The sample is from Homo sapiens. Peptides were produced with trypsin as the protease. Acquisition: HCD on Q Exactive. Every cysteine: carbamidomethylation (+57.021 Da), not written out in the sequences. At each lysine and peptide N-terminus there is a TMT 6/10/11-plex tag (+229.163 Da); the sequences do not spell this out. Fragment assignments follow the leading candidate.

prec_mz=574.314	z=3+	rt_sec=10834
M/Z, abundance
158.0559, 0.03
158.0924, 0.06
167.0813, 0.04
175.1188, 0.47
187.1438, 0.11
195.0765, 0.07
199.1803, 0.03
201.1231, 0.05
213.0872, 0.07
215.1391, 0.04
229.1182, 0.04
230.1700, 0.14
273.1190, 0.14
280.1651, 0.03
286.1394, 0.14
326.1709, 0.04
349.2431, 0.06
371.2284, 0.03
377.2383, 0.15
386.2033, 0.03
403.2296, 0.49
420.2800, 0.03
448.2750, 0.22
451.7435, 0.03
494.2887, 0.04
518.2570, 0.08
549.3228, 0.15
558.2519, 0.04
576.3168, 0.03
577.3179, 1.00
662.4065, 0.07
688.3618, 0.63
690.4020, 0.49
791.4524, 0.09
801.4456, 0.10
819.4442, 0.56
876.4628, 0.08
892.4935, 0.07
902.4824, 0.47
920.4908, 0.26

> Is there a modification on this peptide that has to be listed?
No.

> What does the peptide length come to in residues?
13 residues in total.

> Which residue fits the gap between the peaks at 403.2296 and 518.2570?
The step is 115.0274; aspartate (D) has residue mass 115.0269 and matches it.

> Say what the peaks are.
{"158.0924": "y1-NH3", "175.1188": "y1", "187.1438": "TI-CO internal", "201.1231": "DI-CO internal", "215.1391": "TI internal", "229.1182": "DI internal", "230.1700": "intact tag", "273.1190": "y2-NH3", "286.1394": "LGD internal", "349.2431": "a1", "377.2383": "b1", "386.2033": "y3-NH3", "403.2296": "y3", "420.2800": "a2", "448.2750": "b2", "518.2570": "y4", "549.3228": "a3", "558.2519": "y5-NH3", "577.3179": "b3", "662.4065": "a4", "688.3618": "y6", "690.4020": "b4", "791.4524": "a5", "801.4456": "y7", "819.4442": "b5", "892.4935": "a6", "920.4908": "b6"}

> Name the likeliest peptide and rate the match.
FAELETILGDIDR
Match confidence: 99%
Close rivals: n/a

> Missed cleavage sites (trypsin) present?
None present.

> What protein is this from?
Crooked neck-like protein 1 (CRNKL1, Q9BZJ0), residues 646 to 658.